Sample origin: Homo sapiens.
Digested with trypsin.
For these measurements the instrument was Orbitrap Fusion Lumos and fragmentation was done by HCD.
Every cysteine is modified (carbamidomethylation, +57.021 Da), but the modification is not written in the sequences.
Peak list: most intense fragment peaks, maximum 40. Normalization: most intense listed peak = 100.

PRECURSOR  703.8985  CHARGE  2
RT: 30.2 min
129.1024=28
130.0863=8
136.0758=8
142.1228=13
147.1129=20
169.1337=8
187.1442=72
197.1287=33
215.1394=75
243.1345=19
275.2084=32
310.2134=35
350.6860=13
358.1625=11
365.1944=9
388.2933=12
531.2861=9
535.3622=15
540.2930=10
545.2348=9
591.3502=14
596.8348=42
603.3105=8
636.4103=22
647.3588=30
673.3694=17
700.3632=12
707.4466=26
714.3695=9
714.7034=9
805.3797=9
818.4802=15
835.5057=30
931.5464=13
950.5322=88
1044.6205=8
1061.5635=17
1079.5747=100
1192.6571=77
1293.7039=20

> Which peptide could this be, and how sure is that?
LTLEDQATFIKK [firm]

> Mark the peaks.
- y1-H2O, 129.1024
- y1-NH3, 130.0863
- y1, 147.1129
- a2, 187.1442
- b2-H2O, 197.1287
- b2, 215.1394
- LE internal, 243.1345
- y2, 275.2084
- b3-H2O, 310.2134
- LED internal, 358.1625
- y3, 388.2933
- y9-H2O 2+, 531.2861
- y4, 535.3622
- y9 2+, 540.2930
- y10 2+, 596.8348
- y5, 636.4103
- y11 2+, 647.3588
- y6, 707.4466
- y7-NH3, 818.4802
- y7, 835.5057
- y8, 950.5322
- y9-H2O, 1061.5635
- y9, 1079.5747
- y10, 1192.6571
- y11, 1293.7039

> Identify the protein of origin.
Dystroglycan 1 (DAG1, Q14118), residues 783 to 794.

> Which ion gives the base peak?
For m/z 1079.5747, the assignment is y9: the last 9 residues (EDQATFIKK), charge 1+.

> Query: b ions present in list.
b2.